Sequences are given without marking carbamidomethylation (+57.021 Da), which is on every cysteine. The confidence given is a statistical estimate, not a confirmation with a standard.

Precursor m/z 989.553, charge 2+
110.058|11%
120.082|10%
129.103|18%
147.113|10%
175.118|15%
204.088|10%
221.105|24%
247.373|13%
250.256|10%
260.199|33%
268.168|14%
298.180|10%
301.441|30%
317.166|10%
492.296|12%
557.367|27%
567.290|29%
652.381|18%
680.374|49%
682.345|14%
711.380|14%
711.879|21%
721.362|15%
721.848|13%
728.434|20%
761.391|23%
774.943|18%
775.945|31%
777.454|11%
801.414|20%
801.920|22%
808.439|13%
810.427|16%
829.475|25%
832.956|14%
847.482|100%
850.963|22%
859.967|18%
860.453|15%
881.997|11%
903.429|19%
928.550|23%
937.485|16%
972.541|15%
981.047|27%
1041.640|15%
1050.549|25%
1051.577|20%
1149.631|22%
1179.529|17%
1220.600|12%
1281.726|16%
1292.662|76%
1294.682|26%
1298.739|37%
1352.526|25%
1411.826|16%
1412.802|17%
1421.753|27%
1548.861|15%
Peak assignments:
129.103,y1-H2O
147.113,y1
260.199,y2
298.180,b3-NH3
557.367,y5
567.290,b5
652.381,a6
680.374,b6
711.380,b13 2+
711.879,b13 2+ M+1
728.434,y7
774.943,y14 2+
801.414,b15-H2O 2+
801.920,b15-NH3 2+
808.439,b7
810.427,b15 2+
829.475,y8
850.963,b16-H2O 2+
859.967,b16 2+
881.997,y16 2+
928.550,y9
937.485,b8
981.047,p-NH3 2+
1041.640,y10
1050.549,b9
1149.631,b10
1281.726,y12-NH3
1298.739,y12
1411.826,y13
1421.753,b13
1548.861,y14
Possible peptides: {"SKVDHIQEIVTGNPTVIK": 0.99}
Chemical formula: C87H148N24O28 | Share of listed intensity explained: 51% | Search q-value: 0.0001 | Neutral mass: 1977.091 Da | Order not shown by the fragments: S1-K2, V3-D4, G12-N13, P14-T15

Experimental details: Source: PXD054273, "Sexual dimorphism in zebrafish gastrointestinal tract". The material is from Danio rerio. Protein digestion was performed with trypsin. Fragmentation: HCD; instrument: Q Exactive HF.